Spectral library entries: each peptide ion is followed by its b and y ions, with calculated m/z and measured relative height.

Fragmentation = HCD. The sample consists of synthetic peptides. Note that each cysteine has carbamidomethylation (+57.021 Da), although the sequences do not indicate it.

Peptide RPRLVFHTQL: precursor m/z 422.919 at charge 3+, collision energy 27
- 132.102 <16> (y1)
- 205.635 <3> (b3++)
- 260.160 <5> (y2)
- 311.711 <2> (b5++)
- 361.208 <4> (y3)
- 385.245 <19> (b6++)
- 453.775 <100> (b7++)
- 504.299 <29> (b8++)
- 568.328 <28> (b9++)
- 769.483 <7> (b6)

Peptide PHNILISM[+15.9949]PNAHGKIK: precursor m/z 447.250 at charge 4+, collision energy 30
- 147.113 <20> (y1)
- 231.627 <3> (b4++)
- 235.119 <42> (b2)
- 260.197 <6> (y2)
- 288.169 <2> (b5++)
- 349.162 <41> (b3)
- 432.756 <57> (y8++)
- 445.313 <9> (y4)
- 462.246 <100> (b4)
- 506.274 <19> (y9++)
- 549.790 <37> (y10++)
- 575.330 <57> (b5)
- 582.372 <10> (y5)
- 606.332 <26> (y11++)
- 653.409 <6> (y6)
- 719.416 <3> (y13++)
- 767.452 <7> (y7)
- 864.505 <69> (y8)

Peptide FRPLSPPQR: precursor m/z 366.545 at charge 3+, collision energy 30
- 175.119 <27> (y1)
- 200.619 <5> (y3++)
- 201.118 <3> (b3++)
- 249.145 <26> (y4++)
- 301.176 <6> (b5++)
- 303.178 <7> (y2)
- 304.177 <19> (b2)
- 400.230 <100> (y3)
- 401.230 <18> (b3)
- 497.283 <41> (y4)
- 514.314 <25> (b4)
- 601.346 <30> (b5)

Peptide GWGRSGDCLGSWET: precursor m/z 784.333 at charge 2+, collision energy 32
- 120.066 <13> (y1)
- 244.108 <16> (b2)
- 249.108 <16> (y2)
- 435.187 <9> (y3)
- 438.674 <4> (b8++)
- 457.231 <15> (b4)
- 495.217 <8> (b9++)
- 522.219 <1> (y4)
- 523.727 <6> (b10++)
- 544.263 <8> (b5)
- 567.243 <10> (b11++)
- 579.241 <2> (y5)
- 601.284 <8> (b6)
- 660.283 <5> (b12++)
- 692.325 <1> (y6)
- 716.311 <73> (b7)
- 724.804 <7> (b13++)
- 876.342 <30> (b8)
- 989.426 <55> (b9)
- 1046.447 <62> (b10)
- 1133.479 <100> (b11)
- 1267.537 <2> (y11)
- 1319.559 <47> (b12)
- 1324.559 <12> (y12)
- 1448.601 <3> (b13)

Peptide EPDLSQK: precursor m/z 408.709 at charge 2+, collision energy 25
- 147.113 <35> (y1)
- 227.103 <7> (b2)
- 344.187 <11> (y6++)
- 362.203 <100> (y3)
- 475.287 <19> (y4)
- 590.314 <49> (y5)

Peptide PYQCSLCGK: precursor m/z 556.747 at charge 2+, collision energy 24
- 147.113 <4> (y1)
- 204.134 <14> (y2)
- 261.123 <56> (b2)
- 364.165 <18> (y3)
- 389.182 <32> (b3)
- 426.689 <10> (y7++)
- 477.249 <6> (y4)
- 508.220 <20> (y8++)
- 549.213 <7> (b4)
- 564.281 <19> (y5)
- 636.245 <3> (b5)
- 724.312 <56> (y6)
- 749.329 <4> (b6)
- 852.370 <100> (y7)
- 909.359 <6> (b7)
- 966.381 <2> (b8)
- 1015.434 <48> (y8)

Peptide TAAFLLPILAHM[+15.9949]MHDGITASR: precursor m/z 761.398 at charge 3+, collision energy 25
- 173.092 <14> (b2)
- 244.129 <18> (b3)
- 391.198 <11> (b4)
- 434.236 <1> (y4)
- 504.282 <13> (b5)
- 604.341 <3> (y6)
- 617.366 <9> (b6)
- 636.285 <3> (y11++)
- 671.803 <2> (y12++)
- 728.345 <4> (y13++)
- 833.414 <100> (y15++)
- 889.956 <40> (y16++)
- 946.498 <27> (y17++)
- 1020.032 <15> (y18++)
- 1055.550 <12> (y19++)

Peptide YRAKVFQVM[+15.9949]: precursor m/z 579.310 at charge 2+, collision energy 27
- 166.053 <61> (y1)
- 265.122 <71> (y2)
- 309.690 <1> (b5++)
- 320.172 <7> (b2)
- 383.224 <4> (b6++)
- 391.209 <2> (b3)
- 393.180 <8> (y3)
- 447.253 <17> (b7++)
- 496.787 <100> (b8++)
- 497.779 <2> (y8++)
- 519.304 <16> (b4)
- 540.249 <15> (y4)
- 618.372 <34> (b5)
- 639.317 <3> (y5)
- 765.441 <26> (b6)
- 767.412 <1> (y6)
- 838.449 <5> (y7)
- 893.499 <54> (b7)
- 992.568 <27> (b8)

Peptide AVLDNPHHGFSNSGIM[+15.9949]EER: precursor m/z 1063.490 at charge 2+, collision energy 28
- 175.119 <18> (y1)
- 304.162 <10> (y2)
- 513.267 <6> (b5)
- 690.304 <6> (y12++)
- 747.378 <38> (b7)
- 758.833 <33> (y13++)
- 807.360 <100> (y14++)
- 864.381 <86> (y15++)
- 884.437 <47> (b8)
- 921.895 <17> (y16++)
- 978.437 <27> (y17++)
- 1038.452 <22> (y9)
- 1088.527 <10> (b10)
- 1185.521 <6> (y10)
- 1242.542 <56> (y11)
- 1379.601 <32> (y12)

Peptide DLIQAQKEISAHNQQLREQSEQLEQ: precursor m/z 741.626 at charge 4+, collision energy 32
- 147.076 <100> (y1)
- 229.118 <23> (b2)
- 276.119 <12> (y2)
- 342.202 <11> (b3)
- 389.203 <2> (y3)
- 463.751 <1> (b8++)
- 470.261 <4> (b4)
- 541.298 <5> (b5)
- 658.689 <1> (b17+++)
- 667.857 <5> (b12++)
- 669.357 <2> (b6)
- 701.703 <1> (b18+++)
- 724.878 <5> (b13++)
- 744.389 <5> (b19+++)
- 758.374 <1> (y12++)
- 773.400 <5> (b20+++)
- 788.908 <3> (b14++)
- 816.414 <29> (b21+++)
- 852.937 <2> (b15++)
- 859.100 <77> (b22+++)
- 896.795 <12> (b23+++)
- 909.479 <2> (b16++)
- 926.494 <3> (b8)
- 939.809 <11> (b24+++)
- 987.529 <1> (b17++)
- 1052.051 <1> (b18++)
- 1116.080 <2> (b19++)
- 1159.596 <1> (b20++)
- 1197.647 <1> (b11)
- 1224.117 <8> (b21++)
- 1288.147 <7> (b22++)